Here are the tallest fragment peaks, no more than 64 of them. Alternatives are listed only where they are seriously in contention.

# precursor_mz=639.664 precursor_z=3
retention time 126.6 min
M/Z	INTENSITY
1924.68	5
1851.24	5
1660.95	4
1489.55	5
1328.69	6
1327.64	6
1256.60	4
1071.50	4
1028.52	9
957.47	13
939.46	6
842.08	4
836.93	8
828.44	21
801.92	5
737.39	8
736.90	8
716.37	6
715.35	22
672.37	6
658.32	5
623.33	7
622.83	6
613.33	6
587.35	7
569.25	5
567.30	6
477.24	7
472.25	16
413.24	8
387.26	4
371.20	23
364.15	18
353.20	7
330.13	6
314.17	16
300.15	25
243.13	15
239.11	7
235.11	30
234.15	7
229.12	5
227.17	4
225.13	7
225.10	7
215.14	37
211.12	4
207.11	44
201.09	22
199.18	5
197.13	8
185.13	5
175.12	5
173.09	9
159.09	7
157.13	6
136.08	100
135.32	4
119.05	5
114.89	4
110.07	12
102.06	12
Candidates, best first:
* YAELLADLAELGWTHSK, firm
Calculated monoisotopic mass: 1915.9680 Da; Cleavages seen: 10 of 16; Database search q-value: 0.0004; Protein: Hydantoin racemase (JK351_17775, A0A8T5C597); Precursor neutral mass: 1915.970 Da; Residues whose order the peaks leave open: Y1-A2, L5-L8, G12-W13, S16-K17
Ions assigned:
102.06 → imm(E)
110.07 → imm(H)
136.08 → imm(Y)
157.13 → int(LA-CO)
159.09 → imm(W)
173.09 → int(AE-CO)
185.13 → int(LA)
199.18 → int(LL-CO)
201.09 → int(AE)
207.11 → a(2)
215.14 → int(EL-CO)
225.10 → int(HS)
225.13 → int(EL-H2O)
227.17 → int(LL)
229.12 → int(DL)
234.15 → y(2)
235.11 → b(2)
239.11 → int(TH)
243.13 → int(EL)
300.15 → int(LAD)
314.17 → int(AEL)
353.20 → y(3)-H2O
364.15 → b(3)
371.20 → y(3)
472.25 → y(4)
477.24 → b(4)
715.35 → y(6)
828.44 → y(7)
939.46 → y(8)-H2O
957.47 → y(8)
1028.52 → y(9)

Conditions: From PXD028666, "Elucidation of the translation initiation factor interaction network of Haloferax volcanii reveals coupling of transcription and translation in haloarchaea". The biological material was derived from Haloferax volcanii. Nickel-chelating Sepharose affinity eluates dialyzed, trypsin digested, C18 desalted; nanoLC on 50 cm C18 column, Orbitrap Velos Pro, data-dependent CID or HCD MS/MS; Proteome Discoverer SEQUEST search. Sample details: material: cytoplasmic extract, nickel affinity eluate; extract: His6-tag co-affinity isolation, tryptic digest. The proteins underwent trypsin digestion. Mass spectrometer LTQ Orbitrap Velos, fragmentation HCD.